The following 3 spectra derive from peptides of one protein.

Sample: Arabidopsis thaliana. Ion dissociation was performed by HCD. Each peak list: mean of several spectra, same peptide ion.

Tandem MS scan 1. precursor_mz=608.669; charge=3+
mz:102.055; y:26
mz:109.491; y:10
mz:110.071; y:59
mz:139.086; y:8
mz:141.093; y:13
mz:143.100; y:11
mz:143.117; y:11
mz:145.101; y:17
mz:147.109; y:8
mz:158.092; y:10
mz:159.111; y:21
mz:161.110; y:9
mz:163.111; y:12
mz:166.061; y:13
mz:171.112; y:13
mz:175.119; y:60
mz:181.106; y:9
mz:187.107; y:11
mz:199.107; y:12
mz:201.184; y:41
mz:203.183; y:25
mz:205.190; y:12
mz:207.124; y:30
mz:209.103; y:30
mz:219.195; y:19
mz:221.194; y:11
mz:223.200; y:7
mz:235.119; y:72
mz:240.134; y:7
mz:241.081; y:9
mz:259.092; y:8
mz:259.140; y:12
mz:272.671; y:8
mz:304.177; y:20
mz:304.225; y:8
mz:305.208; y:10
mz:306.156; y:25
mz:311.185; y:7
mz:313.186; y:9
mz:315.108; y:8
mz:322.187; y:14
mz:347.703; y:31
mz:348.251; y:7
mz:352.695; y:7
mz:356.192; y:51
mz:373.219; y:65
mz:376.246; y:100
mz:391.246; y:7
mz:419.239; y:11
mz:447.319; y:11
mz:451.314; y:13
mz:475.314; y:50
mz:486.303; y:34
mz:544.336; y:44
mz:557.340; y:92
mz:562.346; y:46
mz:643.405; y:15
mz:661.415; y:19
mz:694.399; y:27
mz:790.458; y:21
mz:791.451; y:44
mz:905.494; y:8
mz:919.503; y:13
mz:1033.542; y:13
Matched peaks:
- 102.055: imm E
- 110.071: imm H
- 158.092: y1-17
- 159.111: internal VS-28
- 171.112: internal PT-28
- 175.119: y1
- 181.106: internal HA-28
- 187.107: internal VS
- 199.107: internal PT
- 207.124: internal PH-28
- 209.103: internal HA
- 235.119: internal PH
- 241.081: internal EE-18
- 259.092: internal EE
- 259.140: y2-17
- 305.208: intact tag
- 306.156: internal PHA
- 322.187: internal HAI
- 347.703: y6^2
- 348.251: a1
- 356.192: y3-17
- 373.219: y3
- 376.246: b1
- 419.239: internal PHAI
- 447.319: a2
- 475.314: b2
- 486.303: y4
- 544.336: b3-18
- 557.340: y5
- 562.346: b3
- 643.405: b4-18
- 661.415: b4
- 694.399: y6
- 790.458: b5
- 791.451: y7
- 905.494: y8
- 919.503: b6
- 1033.542: b7
Sequence: (itraq8)-AVSVEENPHAIPTR (prob. 99%)

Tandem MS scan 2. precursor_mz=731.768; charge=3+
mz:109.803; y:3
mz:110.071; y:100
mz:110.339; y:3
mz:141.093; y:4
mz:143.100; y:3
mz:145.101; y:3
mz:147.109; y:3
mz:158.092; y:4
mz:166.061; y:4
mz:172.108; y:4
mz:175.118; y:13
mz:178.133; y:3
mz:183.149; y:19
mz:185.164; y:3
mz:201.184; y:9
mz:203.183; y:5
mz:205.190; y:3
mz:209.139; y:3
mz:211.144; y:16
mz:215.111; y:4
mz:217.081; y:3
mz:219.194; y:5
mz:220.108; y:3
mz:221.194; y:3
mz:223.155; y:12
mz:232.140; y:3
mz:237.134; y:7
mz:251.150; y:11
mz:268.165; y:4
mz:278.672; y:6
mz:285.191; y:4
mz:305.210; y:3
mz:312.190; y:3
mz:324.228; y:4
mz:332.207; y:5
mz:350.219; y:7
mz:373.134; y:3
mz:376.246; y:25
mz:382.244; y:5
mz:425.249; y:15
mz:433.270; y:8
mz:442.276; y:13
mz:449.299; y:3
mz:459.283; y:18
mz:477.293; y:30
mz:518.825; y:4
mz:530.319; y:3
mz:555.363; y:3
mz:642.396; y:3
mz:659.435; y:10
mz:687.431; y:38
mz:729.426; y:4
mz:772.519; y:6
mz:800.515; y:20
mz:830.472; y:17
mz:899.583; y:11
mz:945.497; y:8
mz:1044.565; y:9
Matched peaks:
- 110.071: imm H
- 158.092: y1-17
- 175.118: y1
- 183.149: internal PL-28
- 209.139: internal VH-28
- 211.144: internal PL
- 215.111: y2-17
- 217.081: internal DT
- 223.155: internal HL-28
- 232.140: y2
- 237.134: internal VH
- 251.150: internal HL
- 268.165: internal PLG
- 305.210: intact tag
- 312.190: internal TPL
- 324.228: internal PLI
- 350.219: internal IVH
- 376.246: b1
- 425.249: y4-17
- 442.276: y4
- 449.299: a2
- 459.283: b2-18
- 477.293: b2
- 518.825: b7^2
- 555.363: y5
- 642.396: y6
- 659.435: a4
- 687.431: b4
- 729.426: y7
- 772.519: a5
- 800.515: b5
- 830.472: y8
- 899.583: b6
- 945.497: y9
- 1044.565: y10
Sequence: (itraq8)-ATPLIVHLVDTSSLPLGR (prob. 99%)

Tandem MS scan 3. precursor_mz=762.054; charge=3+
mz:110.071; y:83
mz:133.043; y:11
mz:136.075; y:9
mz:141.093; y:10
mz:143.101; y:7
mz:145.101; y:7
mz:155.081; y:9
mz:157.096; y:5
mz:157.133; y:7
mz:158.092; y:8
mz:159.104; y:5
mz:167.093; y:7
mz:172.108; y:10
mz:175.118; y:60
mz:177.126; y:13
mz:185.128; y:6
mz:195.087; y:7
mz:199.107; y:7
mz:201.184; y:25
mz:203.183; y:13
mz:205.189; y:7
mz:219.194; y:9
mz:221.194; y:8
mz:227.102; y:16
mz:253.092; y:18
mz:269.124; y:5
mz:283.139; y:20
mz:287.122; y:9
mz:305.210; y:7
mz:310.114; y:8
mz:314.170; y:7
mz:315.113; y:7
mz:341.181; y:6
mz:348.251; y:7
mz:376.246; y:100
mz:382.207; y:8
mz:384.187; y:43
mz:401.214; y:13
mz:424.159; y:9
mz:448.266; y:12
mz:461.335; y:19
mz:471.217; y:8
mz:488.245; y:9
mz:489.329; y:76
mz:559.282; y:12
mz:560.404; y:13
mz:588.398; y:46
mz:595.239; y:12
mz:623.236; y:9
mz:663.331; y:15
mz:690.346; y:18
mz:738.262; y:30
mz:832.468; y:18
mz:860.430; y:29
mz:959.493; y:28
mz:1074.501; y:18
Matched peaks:
- 110.071: imm H
- 133.043: imm C(cam)
- 155.081: internal PG
- 158.092: y1-17
- 167.093: internal GH-28
- 175.118: y1
- 195.087: internal GH
- 199.107: internal PE-28
- 227.102: internal PE
- 253.092: internal HD
- 305.210: intact tag
- 310.114: internal GHD
- 314.170: internal DVV
- 315.113: internal PGC(cam)
- 348.251: a1
- 376.246: b1
- 384.187: y3-17
- 401.214: y3
- 461.335: a2
- 471.217: y4-17
- 488.245: y4
- 489.329: b2
- 559.282: y5
- 560.404: a3
- 588.398: b3
- 663.331: b11^2
- 860.430: y8
- 1074.501: y10
Sequence: (itraq8)-ALVPGC(cam)GGGHDVVAMASPER (prob. 99%)

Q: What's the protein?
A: Thiocyanate methyltransferase 1 (HOL1, Q0WP12).

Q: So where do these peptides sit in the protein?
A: ATPLIVHLVDTSSLPLGR (52-69), ALVPGCGGGHDVVAMASPER (70-89), AVSVEENPHAIPTR (201-214).

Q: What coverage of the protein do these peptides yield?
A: Of 227 residues, they cover 52 (23%).